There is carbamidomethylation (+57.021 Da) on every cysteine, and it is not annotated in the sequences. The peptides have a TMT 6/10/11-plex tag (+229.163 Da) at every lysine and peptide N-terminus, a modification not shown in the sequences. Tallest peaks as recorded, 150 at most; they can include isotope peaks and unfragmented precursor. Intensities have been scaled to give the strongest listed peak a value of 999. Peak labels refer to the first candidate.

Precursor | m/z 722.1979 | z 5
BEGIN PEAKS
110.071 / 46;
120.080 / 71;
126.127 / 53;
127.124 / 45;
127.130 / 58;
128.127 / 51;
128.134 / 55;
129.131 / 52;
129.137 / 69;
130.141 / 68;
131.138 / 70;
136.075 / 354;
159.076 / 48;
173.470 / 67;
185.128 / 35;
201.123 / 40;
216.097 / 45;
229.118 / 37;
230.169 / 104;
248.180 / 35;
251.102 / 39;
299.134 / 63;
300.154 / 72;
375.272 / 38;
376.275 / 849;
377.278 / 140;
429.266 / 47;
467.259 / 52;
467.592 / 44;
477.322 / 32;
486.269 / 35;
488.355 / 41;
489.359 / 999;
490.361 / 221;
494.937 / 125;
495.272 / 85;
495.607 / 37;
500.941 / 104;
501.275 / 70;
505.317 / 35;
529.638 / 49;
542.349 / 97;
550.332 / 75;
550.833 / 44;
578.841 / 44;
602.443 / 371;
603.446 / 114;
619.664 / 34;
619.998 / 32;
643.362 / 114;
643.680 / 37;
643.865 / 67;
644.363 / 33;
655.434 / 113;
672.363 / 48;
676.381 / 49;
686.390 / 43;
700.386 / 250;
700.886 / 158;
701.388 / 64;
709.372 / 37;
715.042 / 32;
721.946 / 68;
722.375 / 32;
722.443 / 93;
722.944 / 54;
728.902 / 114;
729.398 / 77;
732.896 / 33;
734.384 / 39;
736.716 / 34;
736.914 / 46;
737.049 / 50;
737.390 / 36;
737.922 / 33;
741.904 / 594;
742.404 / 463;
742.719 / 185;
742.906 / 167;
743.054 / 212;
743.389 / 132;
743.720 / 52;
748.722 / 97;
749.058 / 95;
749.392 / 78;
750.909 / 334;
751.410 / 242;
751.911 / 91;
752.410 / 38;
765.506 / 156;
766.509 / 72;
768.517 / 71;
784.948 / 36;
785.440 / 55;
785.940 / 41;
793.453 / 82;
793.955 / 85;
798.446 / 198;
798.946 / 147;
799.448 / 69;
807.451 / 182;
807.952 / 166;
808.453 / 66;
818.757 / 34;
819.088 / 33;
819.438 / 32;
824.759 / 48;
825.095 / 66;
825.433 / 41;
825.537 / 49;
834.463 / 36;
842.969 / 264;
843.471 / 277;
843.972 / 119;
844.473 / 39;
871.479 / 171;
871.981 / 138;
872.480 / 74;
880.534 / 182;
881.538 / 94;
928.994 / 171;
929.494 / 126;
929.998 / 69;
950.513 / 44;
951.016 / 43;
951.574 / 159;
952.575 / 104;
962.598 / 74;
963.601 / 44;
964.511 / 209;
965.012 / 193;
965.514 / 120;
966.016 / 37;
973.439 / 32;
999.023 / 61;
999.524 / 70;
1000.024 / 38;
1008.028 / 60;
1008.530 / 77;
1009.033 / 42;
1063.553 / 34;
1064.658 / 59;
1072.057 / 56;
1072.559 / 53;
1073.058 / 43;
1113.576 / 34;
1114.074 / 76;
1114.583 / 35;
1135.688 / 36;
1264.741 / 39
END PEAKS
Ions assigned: 376.275 (y_1 +K), 489.359 (y_2 +I), 602.443 (y_3 +L), 765.506 (y_4 +Y), 880.534 (y_5 +D), 951.574 (y_6 +A), 1064.658 (y_7 +L), 1135.688 (y_8 +A), 1264.741 (y_9 +E), 429.266 (b_2 +QA), 542.349 (b_3 +I), 655.434 (b_4 +L), 768.517 (b_5 +I), 825.537 (b_6 +G), 962.598 (b_7 +H), 550.332 (b_8^2 +H), 578.841 (b_9^2 +G), 643.362 (b_10^2 +E), 700.386 (b_11^2 +N), 467.259 (b_11^3), 750.909 (b_12^2 +T), 500.941 (b_12^3), 807.451 (b_13^2 +I), 842.969 (b_14^2 +A), 871.479 (b_15^2 +G), 928.994 (b_16^2 +N[Deamidated]), 619.664 (b_16^3), 964.511 (b_17^2 +A), 1008.028 (b_18^2 +S), 1072.057 (b_19^2 +Q), 715.042 (b_19^3), 748.722 (b_20^3 +T), 824.759 (b_22^3 +VE), 741.904 (b_12-H2O^2), 798.446 (b_13-H2O^2), 834.463 (b_14-NH3^2), 999.023 (b_18-H2O^2), 1063.553 (b_19-NH3^2), 1113.576 (b_20-H2O^2), 1114.074 (b_20-NH3^2), 159.076 (internal AS), 185.128 (internal AI), 201.123 (internal TV), 216.097 (internal NT), 229.118 (internal VE), 300.154 (internal VEA), 110.071 (imm H), 136.075 (imm Y), 230.169 (intact tag), 126.127 (reporter), 127.124 (reporter), 127.130 (reporter), 128.127 (reporter), 128.134 (reporter), 129.131 (reporter), 129.137 (reporter), 130.141 (reporter), 131.138 (reporter), 377.278 (y_1 isotope), 467.592 (b_11^3 isotope), 490.361 (y_2 isotope), 501.275 (b_12^3 isotope), 550.833 (b_8^2 isotope), 603.446 (y_3 isotope), 619.998 (b_16^3 isotope), 643.865 (b_10^2 isotope), 644.363 (b_10^2 2nd isotope), 700.886 (b_11^2 isotope), 701.388 (b_11^2 2nd isotope), 742.404 (b_12-H2O^2 isotope), 742.906 (b_12-H2O^2 2nd isotope), 749.058 (b_20^3 isotope), 749.392 (b_20^3 2nd isotope), 751.410 (b_12^2 isotope), 751.911 (b_12^2 2nd isotope), 752.410 (b_12^2 3rd isotope), 766.509 (y_4 isotope), 798.946 (b_13-H2O^2 isotope), 799.448 (b_13-H2O^2 2nd isotope), 807.952 (b_13^2 isotope), 808.453 (b_13^2 2nd isotope), 825.095 (b_22^3 isotope), 825.433 (b_22^3 2nd isotope), 843.471 (b_14^2 isotope), 843.972 (b_14^2 2nd isotope), 844.473 (b_14^2 3rd isotope), 871.981 (b_15^2 isotope), 872.480 (b_15^2 2nd isotope), 881.538 (y_5 isotope), 929.494 (b_16^2 isotope), 929.998 (b_16^2 2nd isotope), 952.575 (y_6 isotope), 963.601 (b_7 isotope), 965.012 (b_17^2 isotope), 965.514 (b_17^2 2nd isotope), 966.016 (b_17^2 3rd isotope), 999.524 (b_18-H2O^2 isotope), 1000.024 (b_18-H2O^2 2nd isotope), 1008.530 (b_18^2 isotope), 1009.033 (b_18^2 2nd isotope), 1072.559 (b_19^2 isotope), 1073.058 (b_19^2 2nd isotope), 1114.583 (b_20-NH3^2 isotope)
Rank 1: QAILIGHHGENTIAGN[Deamidated]ASQTVEALADYLIK - 98%
Molecular formula: C154[13C]8H262N40[15N]2O50; Error: +2.0 ppm; Share of listed intensity explained: 82%; From protein: Profilin (CTHT_0032700, G0S593); Residues: 105-134; Neutral mass: 3605.953 Da; Stretches of unproven order: Q1-A2

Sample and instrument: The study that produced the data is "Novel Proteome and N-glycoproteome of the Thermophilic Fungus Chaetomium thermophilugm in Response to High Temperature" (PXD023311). Sample: Thermochaetoides thermophila. Recorded for this sample: strain: CGMCC 3.17990; material: mycelium; medium: CCM medium; time: 3 days growth; temperature: 30, 50 and 55 °C mixed in one TMT set; fraction: 7. The digesting enzyme was trypsin. MS/MS on Q Exactive Plus, fragmentation by HCD.